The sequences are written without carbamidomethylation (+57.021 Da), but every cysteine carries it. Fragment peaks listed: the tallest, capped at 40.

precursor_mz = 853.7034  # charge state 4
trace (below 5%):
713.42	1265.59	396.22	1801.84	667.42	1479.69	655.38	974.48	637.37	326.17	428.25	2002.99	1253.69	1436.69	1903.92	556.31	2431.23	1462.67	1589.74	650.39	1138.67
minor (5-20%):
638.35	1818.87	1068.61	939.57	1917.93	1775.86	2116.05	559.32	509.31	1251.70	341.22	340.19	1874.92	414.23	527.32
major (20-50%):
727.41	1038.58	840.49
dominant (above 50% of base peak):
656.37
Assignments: 559.32 is y5, 656.37 is y6 +P, 727.41 is y7 +A, 840.49 is y8 +I, 939.57 is y9 +V, 1068.61 is y10 +E, 414.23 is b4, 527.32 is b5 +L, 655.38 is b7 +GA, 396.22 is b4-H2O, 509.31 is b5-H2O, 637.37 is b7-H2O, 638.35 is b7-NH3, 2116.05 is b21-H2O, 326.17 is int(PID), 340.19 is int(PIE), 428.25 is int(VNTL)
Candidates, best first: {"VVNTLGAPIDGK(+43.01)GPVEHDGFSPIEVIAPGVIDR": "very weak"}
Observed mass: 3410.784 Da

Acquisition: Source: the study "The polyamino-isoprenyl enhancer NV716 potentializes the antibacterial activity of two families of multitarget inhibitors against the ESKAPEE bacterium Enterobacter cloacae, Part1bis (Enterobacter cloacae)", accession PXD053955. The analysed material came from Enterobacter cloacae. The sample: strain: ATCC 23355; material: cell lysate; extract: streptavidin enrichment of click-labelled proteins. Proteins were proteolysed with trypsin. Instrument for these spectra: Q Exactive Plus. Fragment m/z values are singly charged equivalents where a charge could be assigned, and as recorded otherwise.